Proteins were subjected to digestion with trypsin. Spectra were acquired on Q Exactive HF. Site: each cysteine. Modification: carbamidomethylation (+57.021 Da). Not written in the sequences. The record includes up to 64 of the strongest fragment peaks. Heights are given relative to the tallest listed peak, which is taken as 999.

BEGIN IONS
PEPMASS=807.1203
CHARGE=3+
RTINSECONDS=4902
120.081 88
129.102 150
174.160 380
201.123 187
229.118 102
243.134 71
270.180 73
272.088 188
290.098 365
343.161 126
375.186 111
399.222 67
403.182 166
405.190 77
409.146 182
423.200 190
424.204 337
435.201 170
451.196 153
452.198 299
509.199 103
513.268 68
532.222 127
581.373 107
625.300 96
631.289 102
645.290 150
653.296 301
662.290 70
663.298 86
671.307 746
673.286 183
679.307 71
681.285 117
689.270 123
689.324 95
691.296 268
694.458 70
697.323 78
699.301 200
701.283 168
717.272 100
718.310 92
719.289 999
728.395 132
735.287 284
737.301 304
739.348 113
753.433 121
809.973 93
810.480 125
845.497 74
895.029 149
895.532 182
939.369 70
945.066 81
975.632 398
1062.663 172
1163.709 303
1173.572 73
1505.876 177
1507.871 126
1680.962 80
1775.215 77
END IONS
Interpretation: SSDIEVVAINDLTSPALLAHLLK (high)
Calculated mass: 2418.3370 Da | Mass error: +0.9 ppm | Bonds covered: 12 of 22 | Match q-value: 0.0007 | Order not shown by the fragments: S1-D3, N10-L12, P15-L17, A19-K23
Fragment matches: 129.102 y1-H2O, 270.180 internal VVA, 272.088 b3-H2O, 290.098 b3, 343.161 internal IND, 375.186 a4, 399.222 internal EVVA, 403.182 b4, 532.222 b5, 581.373 y5, 631.289 b6, 694.458 y6, 753.433 y14++, 809.973 y15++, 810.480 y15++ iso1, 845.497 y16++, 895.029 y17++, 895.532 y17++ iso1, 975.632 y9, 1062.663 y10, 1163.709 y11, 1505.876 y14